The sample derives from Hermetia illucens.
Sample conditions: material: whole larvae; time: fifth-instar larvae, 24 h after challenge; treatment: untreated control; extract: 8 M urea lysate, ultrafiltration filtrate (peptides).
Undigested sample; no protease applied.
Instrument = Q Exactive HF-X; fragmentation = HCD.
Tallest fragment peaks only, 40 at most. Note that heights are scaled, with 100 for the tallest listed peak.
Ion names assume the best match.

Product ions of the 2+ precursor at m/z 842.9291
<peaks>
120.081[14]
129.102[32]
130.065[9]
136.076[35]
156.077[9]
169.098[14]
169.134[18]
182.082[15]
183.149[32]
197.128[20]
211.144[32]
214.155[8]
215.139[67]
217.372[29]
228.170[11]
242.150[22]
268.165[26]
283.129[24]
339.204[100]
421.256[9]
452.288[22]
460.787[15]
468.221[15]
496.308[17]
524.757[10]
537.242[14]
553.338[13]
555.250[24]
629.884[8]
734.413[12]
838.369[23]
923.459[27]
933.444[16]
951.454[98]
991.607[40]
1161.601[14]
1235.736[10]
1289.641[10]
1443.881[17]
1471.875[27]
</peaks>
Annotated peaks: 136.076 immonium Y | 182.082 y1 | 268.165 internal GIP | 283.129 y2 | 339.204 internal PIQ | 452.288 internal IPIQ | 468.221 b5 | 524.757 b11++ | 537.242 b6-H2O | 553.338 internal PIQLT | 555.250 b6 | 734.413 y6 | 838.369 b9 | 923.459 a10 | 933.444 b10-H2O | 951.454 b10 | 1161.601 b12 | 1289.641 b13
Candidates, best first:
- AASHTSPEGIPIQLTY: 99%
Chemical formula: C75H117N19O25 | Mass error: -1.9 ppm | Bonds covered: 9 of 15 | Species: Hermetia illucens | Neutral mass: 1683.844 Da | Order not shown by the fragments: A1-T5, P7-G9